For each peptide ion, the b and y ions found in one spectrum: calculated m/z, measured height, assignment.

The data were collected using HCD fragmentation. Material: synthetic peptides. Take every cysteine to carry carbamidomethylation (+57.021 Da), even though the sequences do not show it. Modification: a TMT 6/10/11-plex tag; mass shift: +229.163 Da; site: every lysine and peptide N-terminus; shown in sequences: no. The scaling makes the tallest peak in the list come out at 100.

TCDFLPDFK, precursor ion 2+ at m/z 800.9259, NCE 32
331.22=14 (b1) / 376.28=16 (y1) / 491.25=6 (b2) / 523.34=100 (y2)
606.28=75 (b3) / 638.37=4 (y3) / 735.42=90 (y4) / 753.34=42 (b4)
848.51=15 (y5) / 866.43=67 (b5) / 963.48=2 (b6) / 995.58=32 (y6)
1078.51=55 (b7) / 1110.60=5 (y7) / 1225.58=5 (b8) / 1270.63=9 (y8)

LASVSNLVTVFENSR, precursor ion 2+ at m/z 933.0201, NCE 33
175.12=33 (y1) / 343.25=100 (b1) / 376.19=33 (y3) / 414.29=67 (b2)
501.32=50 (b3) / 600.39=50 (b4) / 652.30=17 (y5) / 687.42=17 (b5)
801.47=33 (b6) / 852.42=33 (y7) / 914.55=50 (b7) / 951.49=33 (y8)
1013.62=33 (b8) / 1064.57=17 (y9) / 1178.62=17 (y10) / 1265.65=50 (y11)
1364.72=17 (y12) / 1451.75=50 (y13) / 1489.85=17 (b12) / 1522.79=50 (y14)

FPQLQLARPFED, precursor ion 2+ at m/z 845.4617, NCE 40
263.09=4 (y2) / 377.24=100 (b1) / 410.16=4 (y3) / 474.29=4 (b2)
507.21=24 (y4) / 592.36=10 (b8^2) / 602.35=38 (b3) / 663.31=9 (y5)
714.42=3 (b10^2) / 715.43=22 (b4) / 734.35=13 (y6) / 778.94=4 (b11^2)
843.49=24 (b5) / 847.43=11 (y7) / 956.58=8 (b6) / 975.49=12 (y8)
1027.61=6 (b7) / 1088.57=18 (y9) / 1216.63=5 (y10) / 1313.68=60 (y11)

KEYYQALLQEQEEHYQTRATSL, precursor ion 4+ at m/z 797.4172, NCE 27
110.07=27 (Imm-H) / 132.10=9 (y1) / 219.13=12 (y2) / 294.22=3 (b1^2)
358.74=22 (b2^2) / 440.27=19 (b3^2) / 521.80=24 (b4^2) / 538.78=56 (y9^2)
547.32=9 (y5) / 585.83=38 (b5^2) / 587.43=3 (b1) / 603.30=22 (y10^2)
621.35=64 (b6^2) / 648.37=22 (y6) / 667.82=7 (y11^2) / 677.89=100 (b7^2)
731.85=21 (y12^2) / 734.43=76 (b8^2) / 750.06=86 (b14^3) / 776.43=60 (y7)
804.41=34 (b15^3) / 847.10=15 (b16^3) / 860.40=11 (y14^2) / 862.98=36 (b10^2)
916.94=7 (y15^2) / 927.01=10 (b11^2) / 939.49=56 (y8) / 973.48=9 (y16^2)
991.54=26 (b12^2) / 1056.06=29 (b13^2) / 1076.55=22 (y9) / 1205.59=9 (y10)
1334.63=8 (y11)

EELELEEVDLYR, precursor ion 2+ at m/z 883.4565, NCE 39
175.12=68 (y1) / 338.18=10 (y2) / 359.21=34 (b1) / 451.27=100 (y3)
488.26=43 (b2) / 601.34=21 (b3) / 665.36=16 (y5) / 730.38=62 (b4)
794.40=15 (y6) / 843.47=31 (b5) / 972.51=33 (b6) / 1036.53=17 (y8)
1101.55=31 (b7) / 1165.57=12 (y9) / 1200.62=5 (b8) / 1278.66=13 (y10)
1315.65=30 (b9) / 1407.70=11 (y11) / 1591.79=7 (b11)

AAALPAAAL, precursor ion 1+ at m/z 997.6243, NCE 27
301.21=3 (b1) / 372.24=7 (b2) / 442.27=10 (y5) / 443.28=30 (b3)
555.35=4 (y6) / 556.37=100 (b4) / 653.42=2 (b5) / 724.46=10 (b6)
795.49=17 (b7) / 866.53=14 (b8)